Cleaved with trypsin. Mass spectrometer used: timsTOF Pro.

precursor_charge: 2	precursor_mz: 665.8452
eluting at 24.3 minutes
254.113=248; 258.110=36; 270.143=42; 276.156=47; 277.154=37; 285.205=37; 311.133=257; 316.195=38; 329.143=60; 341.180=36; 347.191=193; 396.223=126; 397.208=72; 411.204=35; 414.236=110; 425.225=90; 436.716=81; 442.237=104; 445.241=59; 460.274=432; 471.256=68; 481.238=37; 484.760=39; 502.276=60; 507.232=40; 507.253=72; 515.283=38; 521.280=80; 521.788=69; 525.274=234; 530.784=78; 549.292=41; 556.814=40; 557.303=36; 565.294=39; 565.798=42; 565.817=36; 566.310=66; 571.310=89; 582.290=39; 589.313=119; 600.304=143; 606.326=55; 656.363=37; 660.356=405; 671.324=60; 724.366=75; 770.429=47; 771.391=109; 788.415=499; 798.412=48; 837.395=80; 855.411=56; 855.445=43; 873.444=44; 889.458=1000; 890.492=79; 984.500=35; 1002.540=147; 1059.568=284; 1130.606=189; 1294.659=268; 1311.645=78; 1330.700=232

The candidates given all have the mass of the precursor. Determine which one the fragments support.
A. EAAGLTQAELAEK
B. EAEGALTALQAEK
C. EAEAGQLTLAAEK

Select A (EAAGLTQAELAEK). Ion matches (b and y): 16 for A, 5 for B and 5 for C.

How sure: 99%
Assignments: 276.156 -> y2, 347.191 -> y3, 460.274 -> y4, 589.313 -> y5, 660.356 -> y6, 788.415 -> y7, 889.458 -> y8, 445.241 -> y8 2+, 1002.540 -> y9, 1059.568 -> y10, 1130.606 -> y11, 565.798 -> y11 2+, 329.143 -> b4, 442.237 -> b5, 671.324 -> b7, 984.500 -> b10, 571.310 -> y5-H2O, 771.391 -> y7-NH3, 436.716 -> y8-NH3 2+, 521.280 -> y10-H2O 2+, 557.303 -> y11-NH3 2+, 254.113 -> b3-H2O, 311.133 -> b4-H2O, 525.274 -> b6-H2O, 724.366 -> b8-H2O, 414.236 -> a5